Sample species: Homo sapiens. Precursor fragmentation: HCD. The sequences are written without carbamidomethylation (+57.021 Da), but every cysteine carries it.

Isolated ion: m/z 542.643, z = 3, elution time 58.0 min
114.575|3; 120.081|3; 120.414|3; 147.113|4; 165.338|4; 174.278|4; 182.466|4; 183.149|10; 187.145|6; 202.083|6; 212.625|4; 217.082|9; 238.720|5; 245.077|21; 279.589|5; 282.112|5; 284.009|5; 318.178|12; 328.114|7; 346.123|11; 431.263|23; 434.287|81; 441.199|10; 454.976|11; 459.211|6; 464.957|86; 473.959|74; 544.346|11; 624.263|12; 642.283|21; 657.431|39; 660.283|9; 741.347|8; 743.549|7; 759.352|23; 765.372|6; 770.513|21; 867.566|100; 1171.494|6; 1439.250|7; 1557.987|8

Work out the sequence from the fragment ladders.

Precursor neutral mass is 1624.907 Da (m/z 542.643, charge state 3+).

The y ladder begins at 19.018 (water plus a proton) and is read from the C-terminus:
y1 147.113: +128.095 = K
y3 318.178: +171.065 = a gap that may be G + N (this step gives no order)
y4 431.263: +113.085 = L/I
y5 544.346: +113.083 = L/I
y6 657.431: +113.085 = L/I
y7 770.513: +113.082 = L/I
y8 867.566: +97.053 = P
From the end of the y ladder to the whole peptide (MH+): 758.35 = a gap (residues unknown)

Reading from the N-terminal end, the b series starts at a proton (1.007):
b2 245.077: +244.070 = a gap that may be D + E, or M(+15.99) + P (this step gives no order)
b3 346.123: +101.046 = T
b4 459.211: +113.088 = L/I
b6 660.283: +201.072 = a gap that may be N + S (this step gives no order)
b7 759.352: +99.069 = V

These steps get as far as <244.070>TL<201.072>VPLLLL<171.065>K, leaving the gaps open. Each L may be isoleucine.

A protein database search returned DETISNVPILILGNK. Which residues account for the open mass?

- DE: calculated 244.070, observed 244.070
- SN: calculated 201.075, observed 201.072
- GN: calculated 171.064, observed 171.065
Total: 1624.904 Da calculated, 1624.907 Da from the precursor.

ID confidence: almost certain, 99%
Peak labels: 147.113 y(1), 202.083 int. SN, 217.082 a(2), 245.077 b(2), 318.178 y(3), 328.114 b(3)-H2O, 346.123 b(3), 431.263 y(4), 434.287 y(8)^2, 441.199 b(4)-H2O, 459.211 b(4), 544.346 y(5), 657.431 y(6), 660.283 b(6), 741.347 b(7)-H2O, 759.352 b(7), 770.513 y(7), 867.566 y(8)